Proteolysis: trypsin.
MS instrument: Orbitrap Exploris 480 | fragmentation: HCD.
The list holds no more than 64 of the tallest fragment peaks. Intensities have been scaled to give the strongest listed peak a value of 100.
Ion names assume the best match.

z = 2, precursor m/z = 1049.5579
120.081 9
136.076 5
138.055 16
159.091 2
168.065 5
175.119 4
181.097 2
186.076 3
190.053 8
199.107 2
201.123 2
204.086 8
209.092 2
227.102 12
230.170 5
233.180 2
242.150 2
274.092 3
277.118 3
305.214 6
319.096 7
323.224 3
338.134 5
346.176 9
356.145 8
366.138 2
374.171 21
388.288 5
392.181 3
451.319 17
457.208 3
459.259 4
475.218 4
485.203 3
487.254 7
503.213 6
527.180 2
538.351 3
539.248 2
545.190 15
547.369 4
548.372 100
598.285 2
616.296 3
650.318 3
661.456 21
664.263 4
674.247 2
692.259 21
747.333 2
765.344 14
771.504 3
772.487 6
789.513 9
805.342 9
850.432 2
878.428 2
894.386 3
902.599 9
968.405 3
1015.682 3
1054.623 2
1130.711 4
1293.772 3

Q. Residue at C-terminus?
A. It is lysine (K).

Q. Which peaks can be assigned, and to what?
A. y1+ at 451.319 | y2+ at 548.372 | y3+ at 661.456 | y4+ at 789.513 | y5+ at 902.599 | y6+ at 1015.682 | y7+ at 1130.711 | y8+ at 1293.772 | b1+ at 190.053 | b2+ at 319.096 | b4+ at 545.190 | b5+ at 692.259 | b6+ at 805.342 | b7+ at 968.405 | y4-H2O+ at 771.504 | y4-NH3+ at 772.487 | b4-H2O+ at 527.180 | b5-H2O+ at 674.247 | a5+ at 664.263 | internal EP-CO at 199.107 | internal EP-H2O at 209.092 | internal EP at 227.102 | internal LQ at 242.150 | internal EF at 277.118 | internal EPE-H2O at 338.134 | internal EPE at 356.145 | internal PEF at 374.171 | internal LYD at 392.181 | internal PEFL at 487.254 | internal EPEF at 503.213 | internal FLYD at 539.248 | internal PEFLY at 650.318 | internal PEFLYD at 765.344 | immonium F at 120.081 | immonium Y at 136.076 | whole tag at 305.214

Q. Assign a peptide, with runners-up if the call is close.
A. {"(ac)-M(ox)EPEFLYDLLQLPK(tmtpro)": "99%"}

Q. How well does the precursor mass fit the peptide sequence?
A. The m/z should be 1049.5587 in theory, so the error is -0.8 ppm.

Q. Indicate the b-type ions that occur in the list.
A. b1, b2, b4, b5, b6 and b7.